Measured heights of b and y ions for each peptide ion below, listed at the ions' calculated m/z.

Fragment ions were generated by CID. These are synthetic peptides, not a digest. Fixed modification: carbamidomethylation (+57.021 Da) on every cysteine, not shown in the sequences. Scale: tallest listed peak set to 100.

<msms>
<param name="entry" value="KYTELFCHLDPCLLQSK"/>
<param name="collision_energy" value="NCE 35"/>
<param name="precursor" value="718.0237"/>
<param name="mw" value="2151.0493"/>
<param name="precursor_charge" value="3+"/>
<mzs>1012.484 845.455 654.308 930.953 960.482 596.795 540.253 1003.479 815.908 1073.566 880.429 895.934 423.231 759.366 605.816 685.831 942.439 839.392 588.372 1307.609 782.408 782.850 1079.498 635.340 292.166 475.287 1210.625 748.402 702.834 362.203 234.145 522.256 1192.582 393.213 1370.656 480.745 537.287 1790.860 391.708 1517.724 374.705 1404.662 261.632 318.174</mzs>
<intensities>100 93 67 55 45 18 16 15 13 12 11 10 10 9 8 8 7 7 6 5 5 5 5 4 3 3 3 2 2 2 2 2 1 1 1 1 1 1 1 1 1 1 1 1</intensities>
<ann>"y16²⁺" "y7" "b10²⁺" "y15²⁺" "y8" "b9²⁺" "b8²⁺" "b16²⁺" "y13²⁺" "y9" "y14²⁺" "b14²⁺" "y7²⁺" "y12²⁺" "y10²⁺" "y11²⁺" "b7" "b13²⁺" "y5" "b10" "b6" "b12²⁺" "b8" "b5" "b2" "y4" "y10" "y6" "b11²⁺" "y3" "y2" "b4" "b9" "b3" "y11" "y8²⁺" "y9²⁺" "b14" "b6²⁺" "y12" "y6²⁺" "b11" "b4²⁺" "b5²⁺"</ann>
</msms>

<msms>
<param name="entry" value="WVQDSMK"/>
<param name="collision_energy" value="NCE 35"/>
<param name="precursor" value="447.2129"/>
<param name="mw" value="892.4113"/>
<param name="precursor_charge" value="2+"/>
<mzs>608.271 286.155 707.339 480.212 365.185 414.214 147.113 529.241 747.313 278.153 616.273 354.173 304.639</mzs>
<intensities>100 30 12 8 4 4 3 3 2 1 1 1 1</intensities>
<ann>"y5" "b2" "y6" "y4" "y3" "b3" "y1" "b4" "b6" "y2" "b5" "y6²⁺" "y5²⁺"</ann>
</msms>

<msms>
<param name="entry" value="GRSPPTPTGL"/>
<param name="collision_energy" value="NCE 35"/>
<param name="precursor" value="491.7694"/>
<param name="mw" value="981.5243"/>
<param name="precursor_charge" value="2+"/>
<mzs>596.315 387.224 426.222 397.711 398.215 794.416 463.259 851.437 682.377 189.123 301.162 769.409 347.188 214.130 585.324 693.368 290.171 248.137 495.267 488.271</mzs>
<intensities>100 95 79 24 24 14 12 10 9 9 9 7 6 5 4 2 2 1 1 1</intensities>
<ann>"b6" "y4" "b9²⁺" "b8²⁺" "b4" "b8" "y9²⁺" "b9" "y7" "y2" "b3" "y8" "b7²⁺" "b2" "y6" "b7" "y3" "b5²⁺" "b5" "y5"</ann>
</msms>

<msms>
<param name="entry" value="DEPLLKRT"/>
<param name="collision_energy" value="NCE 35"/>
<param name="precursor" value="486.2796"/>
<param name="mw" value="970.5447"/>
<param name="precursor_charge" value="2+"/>
<mzs>364.245 428.766 727.482 517.346 426.751 404.262 630.430 455.214 245.077 276.167 568.298 342.130 315.719 259.176 852.494 696.393 856.525</mzs>
<intensities>100 21 17 13 8 8 7 7 4 3 3 2 2 1 1 1 1</intensities>
<ann>"y6²⁺" "y7²⁺" "y6" "y4" "b7²⁺" "y3" "y5" "b4" "b2" "y2" "b5" "b3" "y5²⁺" "y4²⁺" "b7" "b6" "y7"</ann>
</msms>

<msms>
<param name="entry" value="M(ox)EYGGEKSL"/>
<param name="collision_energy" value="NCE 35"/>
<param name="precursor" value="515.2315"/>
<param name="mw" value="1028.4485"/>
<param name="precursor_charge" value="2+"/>
<mzs>753.378 440.149 590.314 811.329 449.684 497.170 277.085 683.234 219.134 898.361 347.229 533.293 406.168 554.192 476.271 377.193 882.420 238.639</mzs>
<intensities>100 92 89 50 48 46 45 32 28 21 18 15 5 5 5 5 5 1</intensities>
<ann>"y7" "b3" "y6" "b7" "b8²⁺" "b4" "b2" "b6" "y2" "b8" "y3" "y5" "b7²⁺" "b5" "y4" "y7²⁺" "y8" "y4²⁺"</ann>
</msms>

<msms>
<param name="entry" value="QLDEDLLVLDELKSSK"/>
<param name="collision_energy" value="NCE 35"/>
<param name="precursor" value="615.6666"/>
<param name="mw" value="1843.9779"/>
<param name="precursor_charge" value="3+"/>
<mzs>802.425 680.390 566.335 744.911 460.258 622.877 509.793 225.140 858.967 321.177 806.425 806.427 403.716 919.509 449.272 1018.578 242.150 346.203 562.356 281.682 691.398 601.246 827.415 486.219 357.177 234.145 762.911 714.330 926.483 1283.637 1131.662 1154.594</mzs>
<intensities>100 57 39 37 24 20 17 8 5 5 5 5 5 4 2 2 2 2 2 1 1 1 1 1 1 1 1 1 1 1 1 1</intensities>
<ann>"y14²⁺" "y12²⁺" "y10²⁺" "y13²⁺" "y8²⁺" "y11²⁺" "y9²⁺" "y4²⁺" "y15²⁺" "y3" "y7" "b14²⁺" "y7²⁺" "y8" "y4" "y9" "b2" "y6²⁺" "y5" "y5²⁺" "y6" "b5" "b7" "b4" "b3" "y2" "b13²⁺" "b6" "b8" "b11" "y10" "b10"</ann>
</msms>

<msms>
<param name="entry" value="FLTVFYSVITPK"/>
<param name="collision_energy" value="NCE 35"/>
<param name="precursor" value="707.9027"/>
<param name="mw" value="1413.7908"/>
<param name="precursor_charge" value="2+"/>
<mzs>1070.592 345.213 954.529 1154.646 807.461 644.398 1053.598 557.366 1171.640 458.297 244.166 858.440 957.508 608.344 261.160 362.207 771.408 577.826 461.276 634.368 1268.693 1267.730</mzs>
<intensities>100 89 86 56 53 38 36 33 32 17 17 16 15 11 10 10 10 8 6 2 1 1</intensities>
<ann>"b9" "y3" "y8" "y10" "y7" "y6" "y9" "y5" "b10" "y4" "y2" "b7" "b8" "b5" "b2" "b3" "b6" "y10²⁺" "b4" "y11²⁺" "b11" "y11"</ann>
</msms>

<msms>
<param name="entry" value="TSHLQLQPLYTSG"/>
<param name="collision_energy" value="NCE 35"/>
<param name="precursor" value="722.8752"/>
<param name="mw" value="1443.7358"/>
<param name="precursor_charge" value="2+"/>
<mzs>808.431 637.319 641.843 1181.631 685.359 1018.568 591.319 680.373 765.378 427.182 264.119 878.462 567.289 509.788 1282.679 1006.520 672.351 439.230 540.266 1119.604 326.146 628.835 905.484 453.246</mzs>
<intensities>100 98 63 45 45 26 22 14 11 9 7 6 5 3 3 3 2 2 1 1 1 1 1 1</intensities>
<ann>"b7" "y6" "b11²⁺" "b10" "b12²⁺" "b9" "b10²⁺" "b6" "y7" "y4" "y3" "y8" "b5" "b9²⁺" "b11" "y9" "y12²⁺" "b4" "y5" "y10" "b3" "y11²⁺" "b8" "b8²⁺"</ann>
</msms>